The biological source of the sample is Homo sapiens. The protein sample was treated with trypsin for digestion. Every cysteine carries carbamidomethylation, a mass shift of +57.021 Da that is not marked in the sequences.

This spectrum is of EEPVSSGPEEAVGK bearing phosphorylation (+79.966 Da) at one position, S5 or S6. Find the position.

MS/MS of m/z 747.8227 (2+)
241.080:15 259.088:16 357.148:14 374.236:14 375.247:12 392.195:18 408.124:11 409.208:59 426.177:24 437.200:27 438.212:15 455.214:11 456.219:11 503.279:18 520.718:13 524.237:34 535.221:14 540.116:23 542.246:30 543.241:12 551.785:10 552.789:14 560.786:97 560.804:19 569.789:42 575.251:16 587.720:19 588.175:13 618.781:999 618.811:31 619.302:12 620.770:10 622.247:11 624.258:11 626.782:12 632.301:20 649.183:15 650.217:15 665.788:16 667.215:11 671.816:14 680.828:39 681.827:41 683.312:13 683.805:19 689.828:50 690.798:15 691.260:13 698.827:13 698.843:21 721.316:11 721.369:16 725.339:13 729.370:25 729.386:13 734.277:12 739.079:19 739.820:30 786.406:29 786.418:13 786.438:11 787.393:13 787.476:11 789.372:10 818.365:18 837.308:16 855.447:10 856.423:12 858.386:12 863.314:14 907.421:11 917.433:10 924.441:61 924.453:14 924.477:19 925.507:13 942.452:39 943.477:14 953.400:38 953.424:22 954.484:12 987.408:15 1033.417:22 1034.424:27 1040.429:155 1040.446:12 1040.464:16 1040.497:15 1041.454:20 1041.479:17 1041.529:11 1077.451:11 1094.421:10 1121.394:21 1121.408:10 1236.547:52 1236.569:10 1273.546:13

Result: site S6, EEPVSS[Phospho]GPEEAVGK. Localization to S6 is in line with b5 at 542.246 and y9 at 953.400; localization to S5 is not.

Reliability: secure
Assignments:
- y4, 374.236
- y5, 503.279
- y7, 729.370
- y8, 786.406
- y9, 953.400
- y10, 1040.429
- y10++, 520.718
- y12, 1236.547
- y12++, 618.781
- y13++, 683.312
- b2, 259.088
- b4, 455.214
- b5, 542.246
- b8, 863.314
- b10, 1121.408
- y10-H3PO4, 942.452
- y11-H3PO4, 1041.529
- y12-H3PO4++, 569.789
- b2-H2O, 241.080
- b4-H2O, 437.200
- b5-H2O, 524.237
- precursor-H3PO4++, 698.827